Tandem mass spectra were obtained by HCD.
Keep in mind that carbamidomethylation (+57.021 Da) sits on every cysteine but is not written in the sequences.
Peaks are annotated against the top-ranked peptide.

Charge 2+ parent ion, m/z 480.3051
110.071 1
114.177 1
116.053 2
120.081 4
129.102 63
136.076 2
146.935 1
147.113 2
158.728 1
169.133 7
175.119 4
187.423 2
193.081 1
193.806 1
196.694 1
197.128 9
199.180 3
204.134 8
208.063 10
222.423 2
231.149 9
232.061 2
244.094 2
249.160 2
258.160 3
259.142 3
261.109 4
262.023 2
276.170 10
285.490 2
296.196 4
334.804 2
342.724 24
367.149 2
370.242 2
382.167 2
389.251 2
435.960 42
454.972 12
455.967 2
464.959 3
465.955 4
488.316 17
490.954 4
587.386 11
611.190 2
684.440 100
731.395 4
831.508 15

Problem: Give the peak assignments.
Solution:
m/z 175.12: y1
m/z 389.25: y3
m/z 488.32: y4
m/z 587.39: y5
m/z 831.51: y7
m/z 276.17: b2
m/z 684.44: b6
m/z 342.72: b6^2
m/z 258.16: b2-18
m/z 259.14: b2-17
m/z 169.13: internal PV-28
m/z 197.13: internal PV
m/z 296.20: internal PVV
m/z 120.08: imm F

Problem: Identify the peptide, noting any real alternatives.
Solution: KFPVVITR, confident, 99%

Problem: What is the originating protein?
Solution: dTDP-D-glucose 4,6-dehydratase (TGDS, O95455), residues 185 to 192.

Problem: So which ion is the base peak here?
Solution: Identity of m/z 684.440: b6 - the first 6 residues (KFPVVI), charge 1+.

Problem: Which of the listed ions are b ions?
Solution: b2 and b6.

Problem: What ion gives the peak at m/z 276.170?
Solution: Assignment for m/z 276.170: b2, i.e. the first 2 residues (KF), charge 1+.